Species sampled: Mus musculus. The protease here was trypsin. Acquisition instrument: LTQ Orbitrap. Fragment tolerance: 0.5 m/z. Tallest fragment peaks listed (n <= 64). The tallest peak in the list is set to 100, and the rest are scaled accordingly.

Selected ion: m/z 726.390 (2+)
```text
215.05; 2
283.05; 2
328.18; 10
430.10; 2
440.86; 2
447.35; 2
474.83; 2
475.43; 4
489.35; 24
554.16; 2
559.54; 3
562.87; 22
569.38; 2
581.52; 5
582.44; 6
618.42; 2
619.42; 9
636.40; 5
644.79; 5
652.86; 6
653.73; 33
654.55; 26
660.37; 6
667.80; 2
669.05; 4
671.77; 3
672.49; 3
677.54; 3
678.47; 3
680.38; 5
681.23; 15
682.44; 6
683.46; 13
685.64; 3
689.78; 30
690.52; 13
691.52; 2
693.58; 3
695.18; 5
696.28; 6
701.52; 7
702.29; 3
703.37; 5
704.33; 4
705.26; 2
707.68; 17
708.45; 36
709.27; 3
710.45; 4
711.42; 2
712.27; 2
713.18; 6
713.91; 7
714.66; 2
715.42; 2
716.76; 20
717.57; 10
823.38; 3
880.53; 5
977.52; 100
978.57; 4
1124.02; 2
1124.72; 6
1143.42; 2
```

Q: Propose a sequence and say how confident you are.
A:
#1 DVLFPGYTHLQR(+6.02): near certain, 99%

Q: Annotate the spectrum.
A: 977.52 y8, 489.35 y8^2, 562.87 y9^2, 328.18 b3, 619.42 y10^2, 660.37 y5, 1124.72 y9, 880.53 y7, 669.05 y11^2, 978.57 y8 M+1, 475.43 b4, 559.54 y4, 823.38 y6, 215.05 b2, 440.86 y7^2

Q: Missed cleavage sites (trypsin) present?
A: Missed sites: 0.

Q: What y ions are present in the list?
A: y4, y5, y6, y7, y8, y9, y10 and y11.

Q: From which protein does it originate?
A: Argininosuccinate lyase (Asl, Q91YI0), residues 152 to 163.

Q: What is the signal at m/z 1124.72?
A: m/z 1124.72, ion y9, the last 9 residues (FPGYTHLQR), charge 1+.